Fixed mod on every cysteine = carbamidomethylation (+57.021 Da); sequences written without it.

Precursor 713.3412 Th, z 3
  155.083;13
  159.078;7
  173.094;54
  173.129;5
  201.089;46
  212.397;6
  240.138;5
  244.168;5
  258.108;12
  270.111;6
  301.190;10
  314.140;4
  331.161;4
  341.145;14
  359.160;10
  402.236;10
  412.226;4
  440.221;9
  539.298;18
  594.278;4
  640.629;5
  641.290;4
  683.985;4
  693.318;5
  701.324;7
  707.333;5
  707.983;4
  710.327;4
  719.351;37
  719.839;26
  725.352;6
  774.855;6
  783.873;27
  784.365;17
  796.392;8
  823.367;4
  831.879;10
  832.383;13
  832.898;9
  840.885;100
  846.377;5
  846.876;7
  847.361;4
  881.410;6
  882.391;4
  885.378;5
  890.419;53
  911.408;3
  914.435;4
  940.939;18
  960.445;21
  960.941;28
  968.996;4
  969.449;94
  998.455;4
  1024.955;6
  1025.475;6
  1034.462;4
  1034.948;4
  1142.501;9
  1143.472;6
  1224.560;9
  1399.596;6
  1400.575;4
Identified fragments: 244.168 -> y2 | 301.190 -> y3 | 402.236 -> y4 | 539.298 -> y5 | 725.352 -> y7 | 796.392 -> y8 | 911.408 -> y9 | 998.455 -> y10 | 1224.560 -> y12 | 719.351 -> y14²⁺ | 783.873 -> y15²⁺ | 840.885 -> y16²⁺ | 890.419 -> y17²⁺ | 940.939 -> y18²⁺ | 969.449 -> y19²⁺ | 201.089 -> b2 | 258.108 -> b3 | 359.160 -> b4 | 701.324 -> b7 | 914.435 -> b9 | 710.327 -> y14-H2O²⁺ | 774.855 -> y15-H2O²⁺ | 831.879 -> y16-H2O²⁺ | 832.383 -> y16-NH3²⁺ | 881.410 -> y17-H2O²⁺ | 960.445 -> y19-H2O²⁺ | 960.941 -> y19-NH3²⁺ | 1024.955 -> y20-H2O²⁺ | 1025.475 -> y20-NH3²⁺ | 341.145 -> b4-H2O | 440.221 -> b5-H2O | 173.094 -> a2 | 331.161 -> a4 | 707.333 -> precursor-H2O³⁺ | 155.083 -> GP internal | 159.078 -> GT internal
Candidates, best first:
- AEGTVNEGRPESDAADHTGPK (prob. 99%)
Calculated mass: 2136.9672 Da | Precursor error: +16.2 ppm | Cleavages seen: 15 of 20 | Species: Homo sapiens | Observed mass: 2137.002 Da

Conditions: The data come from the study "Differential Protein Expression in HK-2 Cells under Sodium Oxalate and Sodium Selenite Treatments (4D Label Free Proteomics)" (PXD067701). Taxonomy: Homo sapiens. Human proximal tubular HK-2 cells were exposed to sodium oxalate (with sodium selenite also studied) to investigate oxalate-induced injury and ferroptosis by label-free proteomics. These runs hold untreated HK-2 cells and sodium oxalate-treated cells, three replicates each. The sample: strain: HK-2; material: cells. Proteolysis was carried out with trypsin. How were the spectra acquired? On Q Exactive, using HCD.